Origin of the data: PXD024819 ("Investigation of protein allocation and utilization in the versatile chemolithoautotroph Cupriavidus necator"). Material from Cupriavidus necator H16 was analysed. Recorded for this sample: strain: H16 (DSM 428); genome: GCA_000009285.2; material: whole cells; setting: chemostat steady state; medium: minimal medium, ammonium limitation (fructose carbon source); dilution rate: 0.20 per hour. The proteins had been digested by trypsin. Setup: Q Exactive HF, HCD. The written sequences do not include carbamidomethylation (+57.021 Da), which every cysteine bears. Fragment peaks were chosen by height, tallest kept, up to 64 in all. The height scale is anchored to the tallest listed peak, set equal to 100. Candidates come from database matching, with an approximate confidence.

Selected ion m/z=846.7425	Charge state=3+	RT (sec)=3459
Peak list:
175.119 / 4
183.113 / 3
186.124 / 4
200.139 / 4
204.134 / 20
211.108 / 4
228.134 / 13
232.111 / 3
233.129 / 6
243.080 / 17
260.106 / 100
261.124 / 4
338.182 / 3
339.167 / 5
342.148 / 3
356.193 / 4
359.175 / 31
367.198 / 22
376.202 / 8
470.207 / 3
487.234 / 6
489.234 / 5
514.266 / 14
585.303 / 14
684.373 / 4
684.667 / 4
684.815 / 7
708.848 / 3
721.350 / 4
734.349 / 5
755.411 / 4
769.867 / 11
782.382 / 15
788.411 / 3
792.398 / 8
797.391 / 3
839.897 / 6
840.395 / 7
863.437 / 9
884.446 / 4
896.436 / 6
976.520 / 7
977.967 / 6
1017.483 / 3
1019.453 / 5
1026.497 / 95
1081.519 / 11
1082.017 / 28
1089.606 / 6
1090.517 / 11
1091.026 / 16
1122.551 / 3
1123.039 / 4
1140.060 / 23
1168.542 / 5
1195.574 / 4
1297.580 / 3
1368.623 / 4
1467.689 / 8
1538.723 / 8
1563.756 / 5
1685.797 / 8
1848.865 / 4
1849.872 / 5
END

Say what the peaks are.
  204.134 y2
  367.198 y3
  514.266 y4
  585.303 y5
  684.373 y6
  755.411 y7
  884.446 y8
  708.848 y13^2+
  1563.756 y14
  782.382 y14^2+
  839.897 y15^2+
  896.436 y16^2+
  977.967 y17^2+
  1026.497 y18^2+
  1090.517 y19^2+
  1140.060 y20^2+
  260.106 b2
  359.175 b3
  487.234 b4
  186.124 y2-H2O
  1017.483 y18-H2O^2+
  1081.519 y19-H2O^2+
  1082.017 y19-NH3^2+
  1195.574 y21-NH3^2+
  243.080 b2-NH3
  342.148 b3-NH3
  470.207 b4-NH3
  232.111 a2
  200.139 internal QV-CO
  228.134 internal QV
  233.129 internal PY-CO
  261.124 internal PY
  356.193 internal QVQ
  489.234 internal PYLD
  840.395 y15^2+ isotope
  1091.026 y19^2+ isotope

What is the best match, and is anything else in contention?
MQVQPYLDFGGRFDEAVAFYGK
Certainty: 0.99

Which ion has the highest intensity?
At m/z 260.106 the ion is b2, which denotes the first 2 residues (MQ), charge 1+.

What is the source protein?
VOC family protein (H16_B1645, Q0K0P4), residues 1 to 22.

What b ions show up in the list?
b2, b3 and b4.